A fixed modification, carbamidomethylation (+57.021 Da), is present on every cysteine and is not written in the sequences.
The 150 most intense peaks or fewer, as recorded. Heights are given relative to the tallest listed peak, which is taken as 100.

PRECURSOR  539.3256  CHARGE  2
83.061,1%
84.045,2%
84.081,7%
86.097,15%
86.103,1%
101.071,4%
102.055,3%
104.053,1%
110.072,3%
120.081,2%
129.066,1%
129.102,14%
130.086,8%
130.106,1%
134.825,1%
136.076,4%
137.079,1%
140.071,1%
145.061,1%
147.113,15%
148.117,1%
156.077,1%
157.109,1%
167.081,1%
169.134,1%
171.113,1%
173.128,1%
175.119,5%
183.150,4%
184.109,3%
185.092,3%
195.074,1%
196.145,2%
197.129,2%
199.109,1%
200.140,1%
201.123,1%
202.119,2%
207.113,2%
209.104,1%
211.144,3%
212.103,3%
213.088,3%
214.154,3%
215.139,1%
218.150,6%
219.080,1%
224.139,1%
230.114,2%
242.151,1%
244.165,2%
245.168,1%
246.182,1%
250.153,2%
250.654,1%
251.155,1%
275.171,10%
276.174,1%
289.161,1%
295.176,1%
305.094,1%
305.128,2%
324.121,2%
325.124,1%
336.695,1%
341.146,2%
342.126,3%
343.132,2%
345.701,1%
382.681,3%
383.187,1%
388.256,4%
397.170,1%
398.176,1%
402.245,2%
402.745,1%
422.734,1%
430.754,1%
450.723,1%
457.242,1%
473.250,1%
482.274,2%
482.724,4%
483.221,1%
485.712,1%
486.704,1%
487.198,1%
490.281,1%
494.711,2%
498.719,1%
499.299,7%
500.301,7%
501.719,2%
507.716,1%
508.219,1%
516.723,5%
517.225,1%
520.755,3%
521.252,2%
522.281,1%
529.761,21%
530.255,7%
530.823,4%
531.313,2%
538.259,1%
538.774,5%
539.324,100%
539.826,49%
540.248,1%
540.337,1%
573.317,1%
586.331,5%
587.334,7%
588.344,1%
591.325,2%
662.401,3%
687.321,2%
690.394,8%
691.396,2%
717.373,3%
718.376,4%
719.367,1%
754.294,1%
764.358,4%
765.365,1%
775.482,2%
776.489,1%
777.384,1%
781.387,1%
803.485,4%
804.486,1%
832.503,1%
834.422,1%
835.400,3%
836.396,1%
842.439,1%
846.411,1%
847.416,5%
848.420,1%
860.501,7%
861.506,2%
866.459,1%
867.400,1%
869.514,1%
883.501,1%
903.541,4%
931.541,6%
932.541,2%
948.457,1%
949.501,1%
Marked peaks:
- 147.113: y1 +K
- 218.150: y2 +A
- 275.171: y3 +G
- 388.256: y4 +L
- 244.165: y5++ +V
- 490.281: b4
- 591.325: b5 +T
- 690.394: b6 +V
- 345.701: b6++
- 803.485: b7 +L
- 402.245: b7++
- 860.501: b8 +G
- 430.754: b8++
- 931.541: b9 +A
- 129.102: y1-H2O
- 130.086: y1-NH3
- 200.140: y2-H2O
- 201.123: y2-NH3
- 903.541: y9-H2O
- 473.250: b4-NH3
- 573.317: b5-H2O
- 336.695: b6-H2O++
- 662.401: a6
- 775.482: a7
- 832.503: a8
- 539.324: parent++
- 242.151: int. LGA
- 84.081: imm. K-NH3
- 86.097: imm. L/I
- 136.076: imm. Y
- 130.106: y1-H2O isotope
- 137.079: imm. Y isotope
- 148.117: y1 isotope
- 276.174: y3 isotope
- 402.745: b7++ isotope
- 539.826: parent++ isotope
- 691.396: b6 isotope
- 776.489: a7 isotope
- 804.486: b7 isotope
- 861.506: b8 isotope
- 932.541: b9 isotope
Likeliest peptide: RVYATVLGAK
Assignment confidence: high, 99%
Alternatives: none close
Chemical formula: C49H84N14O13
Calculated mass: 1076.6342 Da
Matched intensity: 57%
From protein: Fatty acid synthase (PSYICH_LOCUS15116, A0A9P0DBQ1)
Neutral mass: 1076.637 Da
Probable second peptide in the scan: QTEMSPLNR, charge 2, m/z 538.26; its peaks: y1 175.119, b2 230.114, y2 289.161, y4 499.299, y5 586.331, y6 717.373, y7 846.411

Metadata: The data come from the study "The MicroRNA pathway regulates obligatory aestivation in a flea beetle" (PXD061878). Source organism: Psylliodes chrysocephalus. Conditions of this sample: material: whole body, adult females (pool of 4). Protease: trypsin. The instrument in this experiment was Q Exactive; ions were fragmented by HCD.